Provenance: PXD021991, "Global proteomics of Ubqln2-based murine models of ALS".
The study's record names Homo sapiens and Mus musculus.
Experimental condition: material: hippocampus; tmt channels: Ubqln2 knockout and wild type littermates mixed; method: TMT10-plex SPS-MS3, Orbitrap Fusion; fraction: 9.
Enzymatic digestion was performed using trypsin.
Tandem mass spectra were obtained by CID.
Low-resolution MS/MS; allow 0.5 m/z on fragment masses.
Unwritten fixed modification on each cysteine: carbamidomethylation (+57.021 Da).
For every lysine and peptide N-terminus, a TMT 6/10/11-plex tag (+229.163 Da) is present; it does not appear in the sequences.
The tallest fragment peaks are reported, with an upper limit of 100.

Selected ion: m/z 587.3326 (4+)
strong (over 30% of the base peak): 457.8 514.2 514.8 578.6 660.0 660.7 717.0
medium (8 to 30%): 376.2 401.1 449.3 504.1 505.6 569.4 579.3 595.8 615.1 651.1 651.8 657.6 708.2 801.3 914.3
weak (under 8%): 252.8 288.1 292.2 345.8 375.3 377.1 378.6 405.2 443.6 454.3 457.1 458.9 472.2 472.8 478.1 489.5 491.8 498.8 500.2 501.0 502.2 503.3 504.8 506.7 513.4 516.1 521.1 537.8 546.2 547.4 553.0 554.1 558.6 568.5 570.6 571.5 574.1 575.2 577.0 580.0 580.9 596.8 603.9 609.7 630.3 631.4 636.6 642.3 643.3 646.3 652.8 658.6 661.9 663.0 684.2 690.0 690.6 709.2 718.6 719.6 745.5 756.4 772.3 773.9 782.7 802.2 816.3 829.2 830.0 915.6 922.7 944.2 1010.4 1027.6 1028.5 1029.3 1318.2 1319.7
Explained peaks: 376.2 = y1, 377.1 = y1 13C, 401.1 = b6 2+, 457.8 = b7 2+, 504.1 = y2, 514.2 = b8 2+, 575.2 = y3, 578.6 = y8 2+, 595.8 = b9 2+, 630.3 = b4, 631.4 = b4 13C, 660.0 = b10 2+, 660.7 = y9 2+, 717.0 = y10 2+, 801.3 = b6, 802.2 = b6 13C, 1027.6 = b8, 1319.7 = y9
Peptide call: SLAEGNLLYQPQLDAQK 99%
Calculated mass: 2345.2997 Da | Explained intensity: 54% | Bond coverage: 9 of 16 | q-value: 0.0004 | From protein: Vacuolar protein sorting-associated protein 37B (Vps37b, Q8R0J7) | Observed mass: 2345.301 Da | Residues the ladder does not order: S1-E4, G5-N6, P11-D14